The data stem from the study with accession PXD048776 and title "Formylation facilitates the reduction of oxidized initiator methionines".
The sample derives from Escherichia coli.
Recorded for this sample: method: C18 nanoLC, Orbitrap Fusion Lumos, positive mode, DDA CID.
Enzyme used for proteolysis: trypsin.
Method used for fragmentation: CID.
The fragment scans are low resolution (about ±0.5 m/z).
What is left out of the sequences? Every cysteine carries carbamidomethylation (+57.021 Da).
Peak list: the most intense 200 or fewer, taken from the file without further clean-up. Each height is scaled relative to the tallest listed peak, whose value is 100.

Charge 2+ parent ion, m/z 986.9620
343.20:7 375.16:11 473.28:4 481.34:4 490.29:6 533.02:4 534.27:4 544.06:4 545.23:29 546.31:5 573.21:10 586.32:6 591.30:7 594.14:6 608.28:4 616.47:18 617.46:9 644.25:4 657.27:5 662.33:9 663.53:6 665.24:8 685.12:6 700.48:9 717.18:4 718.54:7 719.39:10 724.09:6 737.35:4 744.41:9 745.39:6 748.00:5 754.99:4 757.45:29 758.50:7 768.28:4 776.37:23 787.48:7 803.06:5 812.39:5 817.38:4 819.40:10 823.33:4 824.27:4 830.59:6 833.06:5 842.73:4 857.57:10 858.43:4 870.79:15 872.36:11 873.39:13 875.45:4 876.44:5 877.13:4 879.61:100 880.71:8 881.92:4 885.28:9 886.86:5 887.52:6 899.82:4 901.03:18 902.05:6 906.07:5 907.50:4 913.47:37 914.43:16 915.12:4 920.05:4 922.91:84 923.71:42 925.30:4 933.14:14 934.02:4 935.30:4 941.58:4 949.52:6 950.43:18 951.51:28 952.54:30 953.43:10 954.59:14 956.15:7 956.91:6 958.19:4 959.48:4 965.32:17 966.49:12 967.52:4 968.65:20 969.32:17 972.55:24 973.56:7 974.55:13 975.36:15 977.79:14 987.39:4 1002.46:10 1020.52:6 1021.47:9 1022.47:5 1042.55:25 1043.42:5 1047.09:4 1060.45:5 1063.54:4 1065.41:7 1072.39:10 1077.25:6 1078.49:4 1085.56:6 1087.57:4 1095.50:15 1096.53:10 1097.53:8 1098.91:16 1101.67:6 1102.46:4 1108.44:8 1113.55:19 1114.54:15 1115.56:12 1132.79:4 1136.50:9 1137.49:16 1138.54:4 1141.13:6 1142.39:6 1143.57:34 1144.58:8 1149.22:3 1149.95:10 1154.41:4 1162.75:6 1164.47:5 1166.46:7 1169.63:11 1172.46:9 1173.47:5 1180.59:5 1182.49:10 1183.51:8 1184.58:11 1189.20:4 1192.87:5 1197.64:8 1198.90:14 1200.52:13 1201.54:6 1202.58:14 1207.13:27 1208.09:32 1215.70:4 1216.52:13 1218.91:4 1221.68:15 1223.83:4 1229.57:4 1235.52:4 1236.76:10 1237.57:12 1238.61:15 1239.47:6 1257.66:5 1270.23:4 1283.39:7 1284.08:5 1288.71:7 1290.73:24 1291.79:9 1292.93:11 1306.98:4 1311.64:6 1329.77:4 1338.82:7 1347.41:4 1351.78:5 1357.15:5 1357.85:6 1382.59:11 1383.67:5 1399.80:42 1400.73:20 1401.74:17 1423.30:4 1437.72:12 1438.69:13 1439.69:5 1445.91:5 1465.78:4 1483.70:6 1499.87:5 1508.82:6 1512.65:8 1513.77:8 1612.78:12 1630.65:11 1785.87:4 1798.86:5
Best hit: ATYEAFFTEHNATFPAR
Confidence in the match: very high, 99%
Next best: nothing close
Chemical formula: C91H125N23O27 | Precursor error: -1.1 ppm | Cleavages seen: 15 of 16 | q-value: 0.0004 | Protein: 2-iminobutanoate/2-iminopropanoate deaminase (ridA, P0AF93) | Location: 89-105 | Species: Escherichia coli | Order not shown by the fragments: P15-A16
Peaks accounted for: 913.47 = y8, 1143.57 = y10, 951.51 = y16 2+, 1042.55 = y9, 1290.73 = y11, 776.37 = y7, 901.03 = y15 2+, 914.43 = y8 13C, 1438.69 = y12 13C, 1437.72 = y12, 1612.78 = b14-H2O, 1630.65 = b14, 1382.59 = b12, 819.40 = y14 2+, 719.39 = y12 2+, 662.33 = y6, 1291.79 = y11 13C, 1144.58 = y10 13C, 665.24 = b6-H2O, 591.30 = y5, 343.20 = y3, 1311.64 = b11, 490.29 = y4, 1483.70 = b13, 1508.82 = y13, 1383.67 = b12 13C, 1798.86 = b16, 812.39 = b7-H2O, 1060.45 = b9, 1043.42 = y9 13C, 473.28 = y4-NH3